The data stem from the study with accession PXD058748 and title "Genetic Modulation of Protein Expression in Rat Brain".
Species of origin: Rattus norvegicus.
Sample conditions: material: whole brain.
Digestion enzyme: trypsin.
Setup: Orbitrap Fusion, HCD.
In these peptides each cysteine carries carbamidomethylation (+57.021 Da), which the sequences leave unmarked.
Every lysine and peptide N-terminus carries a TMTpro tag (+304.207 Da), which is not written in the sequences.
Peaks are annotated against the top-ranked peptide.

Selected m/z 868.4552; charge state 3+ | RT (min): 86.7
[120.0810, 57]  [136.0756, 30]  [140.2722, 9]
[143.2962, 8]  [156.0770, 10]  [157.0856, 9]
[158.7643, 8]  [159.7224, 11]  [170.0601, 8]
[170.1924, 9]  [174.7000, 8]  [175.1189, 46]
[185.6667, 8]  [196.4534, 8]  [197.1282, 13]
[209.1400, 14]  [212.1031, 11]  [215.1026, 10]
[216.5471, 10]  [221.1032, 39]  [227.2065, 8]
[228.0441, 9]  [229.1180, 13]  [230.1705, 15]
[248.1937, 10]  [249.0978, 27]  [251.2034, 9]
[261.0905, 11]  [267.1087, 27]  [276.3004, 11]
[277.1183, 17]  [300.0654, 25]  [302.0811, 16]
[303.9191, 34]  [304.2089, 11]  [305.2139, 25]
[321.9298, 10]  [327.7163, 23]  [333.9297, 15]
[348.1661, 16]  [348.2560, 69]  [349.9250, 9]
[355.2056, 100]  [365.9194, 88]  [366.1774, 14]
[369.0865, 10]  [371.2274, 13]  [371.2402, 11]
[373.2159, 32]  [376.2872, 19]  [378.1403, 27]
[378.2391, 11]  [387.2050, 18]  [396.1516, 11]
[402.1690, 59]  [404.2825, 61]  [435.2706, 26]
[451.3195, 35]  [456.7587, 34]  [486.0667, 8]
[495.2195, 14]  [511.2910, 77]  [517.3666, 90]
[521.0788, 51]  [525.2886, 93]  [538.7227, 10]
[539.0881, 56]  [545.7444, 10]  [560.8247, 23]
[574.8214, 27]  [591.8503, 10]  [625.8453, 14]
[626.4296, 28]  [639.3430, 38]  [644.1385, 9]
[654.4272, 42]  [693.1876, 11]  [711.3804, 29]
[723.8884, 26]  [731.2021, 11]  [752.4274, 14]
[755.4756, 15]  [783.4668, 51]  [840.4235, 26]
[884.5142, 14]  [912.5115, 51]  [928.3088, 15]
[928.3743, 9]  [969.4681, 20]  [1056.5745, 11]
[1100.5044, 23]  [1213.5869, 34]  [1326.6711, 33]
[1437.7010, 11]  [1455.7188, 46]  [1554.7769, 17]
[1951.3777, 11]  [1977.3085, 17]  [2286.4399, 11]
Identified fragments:
| m/z | ion |
|---|---|
| 175.1189 | y1 +R |
| 435.2706 | y3 +FL |
| 711.3804 | y5 +FE |
| 840.4235 | y6 +E |
| 969.4681 | y7 +E |
| 1100.5044 | y8 +M |
| 1213.5869 | y9 +L |
| 1326.6711 | y10 +L |
| 1455.7188 | y11 +E |
| 1554.7769 | y12 +V |
| 404.2825 | b1 +V |
| 517.3666 | b2 +L |
| 654.4272 | b3 +H |
| 327.7163 | b3^2 |
| 783.4668 | b4 +E |
| 912.5115 | b5 +E |
| 456.7587 | b5^2 |
| 525.2886 | b6^2 +H |
| 574.8214 | b7^2 +V |
| 639.3430 | b8^2 +E |
| 752.4274 | b10^2 +LL |
| 1437.7010 | y11-H2O |
| 376.2872 | a1 |
| 626.4296 | a3 |
| 755.4756 | a4 |
| 884.5142 | a5 |
| 348.1661 | int EHV-H2O |
| 366.1774 | int EHV |
| 378.1403 | int HEE-H2O |
| 396.1516 | int HEE |
| 495.2195 | int EEHV |
| 120.0810 | imm F |
| 305.2139 | cleaved tag |
Candidate peptides:
1. VLHEEHVELLMEEFEFLR (confidence 99%)
Modifications: only the fixed ones; Elemental formula: C113[13C]7H184N26[15N]2O34S; Calculated monoisotopic mass: 2602.3426 Da; Share of listed intensity explained: 45%; Cleavages seen: 15 of 17; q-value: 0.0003